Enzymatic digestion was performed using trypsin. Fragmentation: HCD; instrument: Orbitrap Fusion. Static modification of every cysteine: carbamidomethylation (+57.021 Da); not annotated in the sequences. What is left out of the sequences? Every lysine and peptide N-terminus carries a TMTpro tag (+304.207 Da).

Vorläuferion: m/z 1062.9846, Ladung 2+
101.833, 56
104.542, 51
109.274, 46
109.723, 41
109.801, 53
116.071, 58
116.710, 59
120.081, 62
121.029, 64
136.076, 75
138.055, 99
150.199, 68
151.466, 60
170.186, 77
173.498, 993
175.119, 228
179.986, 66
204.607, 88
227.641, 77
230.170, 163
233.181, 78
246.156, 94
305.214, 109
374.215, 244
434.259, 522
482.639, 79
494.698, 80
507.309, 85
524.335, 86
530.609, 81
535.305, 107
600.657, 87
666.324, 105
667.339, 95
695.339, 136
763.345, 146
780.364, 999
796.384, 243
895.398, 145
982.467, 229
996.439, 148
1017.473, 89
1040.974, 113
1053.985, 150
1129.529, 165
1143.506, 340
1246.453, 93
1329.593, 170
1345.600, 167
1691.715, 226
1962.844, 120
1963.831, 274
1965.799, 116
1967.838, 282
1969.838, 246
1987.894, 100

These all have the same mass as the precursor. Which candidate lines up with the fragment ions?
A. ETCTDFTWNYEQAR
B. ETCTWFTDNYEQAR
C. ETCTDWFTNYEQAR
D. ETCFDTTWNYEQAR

B
In terms of matched b and y ions, the counts are 12 for A, 17 for B, 12 for C and 10 for D.

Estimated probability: 99%
Assigned peaks: {"y1": 175.119, "y2": 246.156, "y3": 374.215, "y5": 666.324, "y6": 780.364, "y7": 895.398, "y8": 996.439, "y9": 1143.506, "y10": 1329.593, "y13": 1691.715, "b1": 434.259, "b2": 535.305, "b3": 695.339, "b4": 796.384, "b5": 982.467, "b6": 1129.529, "b8": 1345.600, "y6-NH3": 763.345, "a2": 507.309, "a3": 667.339, "parent-H2O 2+": 1053.985, "imm F": 120.081, "imm Y": 136.076, "cleaved tag": 305.214}